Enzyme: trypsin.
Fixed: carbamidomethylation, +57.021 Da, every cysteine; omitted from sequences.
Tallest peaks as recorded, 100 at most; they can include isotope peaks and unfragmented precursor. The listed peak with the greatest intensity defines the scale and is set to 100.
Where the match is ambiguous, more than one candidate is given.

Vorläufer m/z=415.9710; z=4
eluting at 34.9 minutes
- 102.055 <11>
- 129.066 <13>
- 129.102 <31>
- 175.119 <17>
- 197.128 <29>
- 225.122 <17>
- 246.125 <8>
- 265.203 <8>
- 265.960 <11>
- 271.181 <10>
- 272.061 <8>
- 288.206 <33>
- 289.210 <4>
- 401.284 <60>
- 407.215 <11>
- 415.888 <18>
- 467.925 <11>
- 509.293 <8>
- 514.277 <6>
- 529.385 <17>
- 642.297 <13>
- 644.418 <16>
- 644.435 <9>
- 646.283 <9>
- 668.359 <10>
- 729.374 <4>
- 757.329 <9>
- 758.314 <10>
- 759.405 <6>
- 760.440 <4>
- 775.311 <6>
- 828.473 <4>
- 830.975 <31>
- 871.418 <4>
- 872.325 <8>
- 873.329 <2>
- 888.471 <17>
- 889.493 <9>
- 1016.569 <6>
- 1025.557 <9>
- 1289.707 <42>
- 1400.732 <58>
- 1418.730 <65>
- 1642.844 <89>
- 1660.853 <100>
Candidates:
- EIECLKEDDKILR - 0.99
Formula: C70H121N19O25S; Matched intensity: 54%; Cleavages seen: 9 of 12; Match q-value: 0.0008; Neutral mass: 1659.855 Da; Order taken from the database: E1-I2, C4-L5, E7-D8
Annotation: 102.055: a1 | 175.119: y1 | 225.122: b2-H2O | 271.181: y2-NH3 | 288.206: y2 | 289.210: y2 M+1 | 401.284: y3 | 529.385: y4 | 644.418: y5 | 888.471: y7 | 1016.569: y8 | 1289.707: y10 | 1400.732: y11-H2O | 1418.730: y11 | 1660.853: parent